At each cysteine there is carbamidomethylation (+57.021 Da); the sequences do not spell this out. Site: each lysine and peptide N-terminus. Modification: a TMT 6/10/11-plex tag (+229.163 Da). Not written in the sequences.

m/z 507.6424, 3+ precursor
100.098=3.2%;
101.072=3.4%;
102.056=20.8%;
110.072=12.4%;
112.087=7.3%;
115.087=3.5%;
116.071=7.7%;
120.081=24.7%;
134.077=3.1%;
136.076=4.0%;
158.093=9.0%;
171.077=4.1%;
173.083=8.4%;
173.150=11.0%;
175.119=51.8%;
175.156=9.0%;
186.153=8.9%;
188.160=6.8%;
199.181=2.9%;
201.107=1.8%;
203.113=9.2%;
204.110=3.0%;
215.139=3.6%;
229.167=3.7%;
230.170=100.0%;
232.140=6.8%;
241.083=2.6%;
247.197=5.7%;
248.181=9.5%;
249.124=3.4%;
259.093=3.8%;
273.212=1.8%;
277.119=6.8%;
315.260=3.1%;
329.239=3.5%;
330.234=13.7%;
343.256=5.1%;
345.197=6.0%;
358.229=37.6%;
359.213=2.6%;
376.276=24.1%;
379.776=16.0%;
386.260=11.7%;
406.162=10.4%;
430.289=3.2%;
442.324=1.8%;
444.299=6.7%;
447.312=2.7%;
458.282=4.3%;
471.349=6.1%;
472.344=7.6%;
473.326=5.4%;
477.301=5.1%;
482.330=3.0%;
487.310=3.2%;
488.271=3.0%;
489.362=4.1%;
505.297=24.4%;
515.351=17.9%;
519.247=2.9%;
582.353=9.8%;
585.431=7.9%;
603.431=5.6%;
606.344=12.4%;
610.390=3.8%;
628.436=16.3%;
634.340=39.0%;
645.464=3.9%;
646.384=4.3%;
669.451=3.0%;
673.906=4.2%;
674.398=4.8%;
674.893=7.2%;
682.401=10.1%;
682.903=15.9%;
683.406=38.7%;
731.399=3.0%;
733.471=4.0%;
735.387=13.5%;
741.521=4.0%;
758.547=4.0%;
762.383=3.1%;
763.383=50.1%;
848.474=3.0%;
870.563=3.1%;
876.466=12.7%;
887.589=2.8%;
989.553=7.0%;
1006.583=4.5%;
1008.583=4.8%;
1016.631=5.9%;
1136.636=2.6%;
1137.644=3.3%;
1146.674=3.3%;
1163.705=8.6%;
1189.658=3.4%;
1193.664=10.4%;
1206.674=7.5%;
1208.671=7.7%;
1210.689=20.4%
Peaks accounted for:
175.119  y1
645.464  y3
758.547  y4
379.776  y4++
887.589  y5
444.299  y5++
1016.631  y6
1163.705  y7
582.353  y7++
358.229  b1
505.297  b2
634.340  b3
763.383  b4
876.466  b5
989.553  b6
673.906  b7++
158.093  y1-NH3
515.351  y2-NH3
628.436  y3-NH3
741.521  y4-NH3
870.563  y5-NH3
1146.674  y7-NH3
488.271  b2-NH3
330.234  a1
477.301  a2
606.344  a3
735.387  a4
848.474  a5
241.083  int. EE-H2O
249.124  int. FE-CO
259.093  int. EE
277.119  int. FE
406.162  int. FEE
471.349  int. LK
519.247  int. FEEI
101.072  imm Q
102.056  imm E
112.087  imm R-NH3
120.081  imm F
230.170  whole tag
Best hit: QFEEILKR (99%)
Mods: only the fixed ones
Chemical formula: C64[13C]8H119N15[15N]2O18
Theoretical neutral mass: 1519.9128 Da
Organism: Danio rerio
Order taken from the database: none

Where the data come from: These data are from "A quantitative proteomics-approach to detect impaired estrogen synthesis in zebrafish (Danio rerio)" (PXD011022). Species: Danio rerio. Experimental condition: material: testis; time: 21 days exposure. Digestion: trypsin. For these measurements the instrument was Q Exactive.